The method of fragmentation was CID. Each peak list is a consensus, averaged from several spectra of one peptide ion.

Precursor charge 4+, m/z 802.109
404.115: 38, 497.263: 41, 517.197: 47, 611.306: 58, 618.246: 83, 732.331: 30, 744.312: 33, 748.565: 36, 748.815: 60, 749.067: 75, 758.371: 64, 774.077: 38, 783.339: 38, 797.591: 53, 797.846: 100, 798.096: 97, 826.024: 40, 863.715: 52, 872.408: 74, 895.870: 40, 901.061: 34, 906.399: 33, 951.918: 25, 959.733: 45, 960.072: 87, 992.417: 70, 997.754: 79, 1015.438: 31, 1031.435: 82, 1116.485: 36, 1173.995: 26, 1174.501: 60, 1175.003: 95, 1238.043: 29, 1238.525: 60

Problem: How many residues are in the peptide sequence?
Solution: Residues: 26.

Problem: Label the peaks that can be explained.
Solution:
mz,ion
404.115,internal NC(cam)E
497.263,y4
517.197,internal NC(cam)EI
611.306,y5
618.246,b5
748.565,y24 4+
748.815,y24 4+ isotope
749.067,y24 4+ 2nd isotope
758.371,y6
797.591,precursor-H2O 4+
797.846,precursor-NH3 4+
798.096,precursor-NH3 4+ isotope
872.408,y7
906.399,y22 3+
959.733,y23 3+
960.072,y23 3+ isotope
997.754,y24 3+
1015.438,y16 2+
1031.435,y25 3+
1116.485,y18 2+
1173.995,y19 2+
1174.501,y19 2+ isotope
1175.003,y19 2+ 2nd isotope
1238.043,y20 2+
1238.525,y20 2+ isotope

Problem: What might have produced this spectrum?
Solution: ITNC(cam)EIQDTTQIHTHMC(cam)YSNFNDIIH, almost certain, 99%